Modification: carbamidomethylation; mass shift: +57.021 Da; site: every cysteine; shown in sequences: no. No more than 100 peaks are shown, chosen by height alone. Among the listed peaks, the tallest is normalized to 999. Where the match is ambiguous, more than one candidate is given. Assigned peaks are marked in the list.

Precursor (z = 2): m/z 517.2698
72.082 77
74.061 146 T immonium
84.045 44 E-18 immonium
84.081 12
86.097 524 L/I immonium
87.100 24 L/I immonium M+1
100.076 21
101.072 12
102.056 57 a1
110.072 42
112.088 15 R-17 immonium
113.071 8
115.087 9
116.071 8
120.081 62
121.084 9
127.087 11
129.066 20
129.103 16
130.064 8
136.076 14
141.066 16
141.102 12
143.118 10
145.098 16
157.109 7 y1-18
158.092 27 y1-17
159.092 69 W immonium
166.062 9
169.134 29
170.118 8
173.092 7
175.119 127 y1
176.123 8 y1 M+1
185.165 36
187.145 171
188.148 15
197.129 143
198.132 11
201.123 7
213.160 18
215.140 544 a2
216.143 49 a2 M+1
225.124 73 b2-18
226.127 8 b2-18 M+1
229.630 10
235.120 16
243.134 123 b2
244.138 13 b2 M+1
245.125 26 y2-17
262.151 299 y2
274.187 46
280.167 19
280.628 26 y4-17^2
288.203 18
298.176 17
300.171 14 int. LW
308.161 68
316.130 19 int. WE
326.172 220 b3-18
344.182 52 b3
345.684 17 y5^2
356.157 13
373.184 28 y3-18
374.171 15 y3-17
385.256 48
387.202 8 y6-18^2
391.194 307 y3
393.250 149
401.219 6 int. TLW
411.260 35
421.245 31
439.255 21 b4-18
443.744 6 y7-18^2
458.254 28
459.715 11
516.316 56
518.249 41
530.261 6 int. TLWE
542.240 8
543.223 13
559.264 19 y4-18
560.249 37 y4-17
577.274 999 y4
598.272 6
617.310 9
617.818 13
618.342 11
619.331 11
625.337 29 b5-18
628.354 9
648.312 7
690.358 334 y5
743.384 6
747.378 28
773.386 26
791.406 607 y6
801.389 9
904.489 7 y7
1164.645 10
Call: ELTLWESR - high
Theoretical neutral mass: 1032.5240 Da | Precursor mass error: +1.0 ppm | Share of listed intensity explained: 75% | Backbone bonds with an ion: 7 of 7 | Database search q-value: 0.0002 | Observed mass: 1032.525 Da

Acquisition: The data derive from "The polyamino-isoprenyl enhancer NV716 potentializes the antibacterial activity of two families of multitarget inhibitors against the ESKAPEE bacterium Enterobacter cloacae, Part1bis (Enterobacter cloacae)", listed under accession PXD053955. Organism: Enterobacter cloacae. Recorded for this sample: strain: ATCC 23355; material: cell lysate; extract: streptavidin enrichment of click-labelled proteins. Peptides were generated by digestion with trypsin. Acquisition instrument: Q Exactive Plus. The software merged each recognised isotope cluster into one peak at charge 1.